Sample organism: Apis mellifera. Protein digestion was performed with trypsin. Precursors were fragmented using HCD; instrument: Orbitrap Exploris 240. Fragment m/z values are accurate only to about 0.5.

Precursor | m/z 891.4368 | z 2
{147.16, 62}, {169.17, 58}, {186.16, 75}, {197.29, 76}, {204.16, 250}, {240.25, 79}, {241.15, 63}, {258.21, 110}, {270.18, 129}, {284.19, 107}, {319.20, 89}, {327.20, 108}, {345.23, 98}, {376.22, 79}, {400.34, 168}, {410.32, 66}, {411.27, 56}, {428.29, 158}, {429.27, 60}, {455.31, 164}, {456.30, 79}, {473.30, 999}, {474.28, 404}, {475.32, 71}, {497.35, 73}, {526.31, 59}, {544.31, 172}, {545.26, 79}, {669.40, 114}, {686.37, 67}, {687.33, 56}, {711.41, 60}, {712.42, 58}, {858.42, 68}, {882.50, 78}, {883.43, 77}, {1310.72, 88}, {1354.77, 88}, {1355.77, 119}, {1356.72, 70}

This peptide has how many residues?
The peptide has 20 residues.

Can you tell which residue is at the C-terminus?
It is lysine (K).

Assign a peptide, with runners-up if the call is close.
KEGLPADGGVGDAAAPGDGK
ID confidence: 99%

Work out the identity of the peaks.
| m/z | ion |
|---|---|
| 473.30 | y5 |
| 474.28 | y5 isotope |
| 204.16 | y2 |
| 544.31 | y6 |
| 400.34 | a4 |
| 455.31 | y5-H2O |
| 428.29 | b4 |
| 669.40 | y8-NH3 |
| 258.21 | b2 |
| 319.20 | y3 |
| 1354.77 | y16 |
| 376.22 | y4 |
| 545.26 | y6 isotope |
| 240.25 | b2-H2O |
| 882.50 | prec-H2O 2+ |
| 186.16 | y2-H2O |
| 497.35 | a5 |
| 858.42 | y10 |
| 686.37 | y8 |
| 410.32 | b4-H2O |
| 147.16 | y1 |
| 711.41 | b7 |
| 429.27 | b4 isotope |
| 526.31 | y6-H2O |